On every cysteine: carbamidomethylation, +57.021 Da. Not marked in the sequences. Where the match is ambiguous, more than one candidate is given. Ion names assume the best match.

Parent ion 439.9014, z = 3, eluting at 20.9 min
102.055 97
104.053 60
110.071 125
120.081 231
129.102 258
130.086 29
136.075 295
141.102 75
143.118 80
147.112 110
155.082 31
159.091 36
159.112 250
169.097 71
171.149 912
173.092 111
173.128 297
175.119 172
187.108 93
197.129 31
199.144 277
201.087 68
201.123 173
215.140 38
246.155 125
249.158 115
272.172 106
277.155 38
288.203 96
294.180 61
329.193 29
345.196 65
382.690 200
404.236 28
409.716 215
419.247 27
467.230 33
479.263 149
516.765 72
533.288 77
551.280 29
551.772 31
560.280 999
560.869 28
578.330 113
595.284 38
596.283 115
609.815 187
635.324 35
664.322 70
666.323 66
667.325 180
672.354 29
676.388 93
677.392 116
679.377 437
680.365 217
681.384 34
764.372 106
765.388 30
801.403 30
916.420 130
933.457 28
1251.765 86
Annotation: y1 = 175.119; y2 = 272.172; y5^2 = 345.196; y6^2 = 409.716; y7 = 933.457; y7^2 = 467.230; y8^2 = 516.765; y9^2 = 560.280; y10^2 = 609.815; b2 = 199.144; y5-NH3 = 672.354; y6-NH3 = 801.403; y7-NH3 = 916.420; y9-H2O^2 = 551.280; y9-NH3^2 = 551.772; a2 = 171.149; int(VS-CO) = 159.112; int(VS-H2O) = 169.097; int(VS) = 187.108; imm. E = 102.055; imm. F = 120.081
ID: VVSVDENFRPR [confident, 99%]
Modified residues: none | Molecular formula: C57H92N18O18 | Calculated monoisotopic mass: 1316.6837 Da | Precursor error: -1.0 ppm | Intensity explained: 47% | Bonds covered: 8 of 10 | Source protein: Pregnancy zone protein (PZP, P20742) | Protein positions: 147-157 | Species: Homo sapiens

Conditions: The origin of the sample is Homo sapiens. Sample details: material: dermis (de-epithelialized skin); extract: 0.5 M sodium chloride (loosely bound ECM fraction). The proteins underwent trypsin digestion. Note that the instrument was Q Exactive.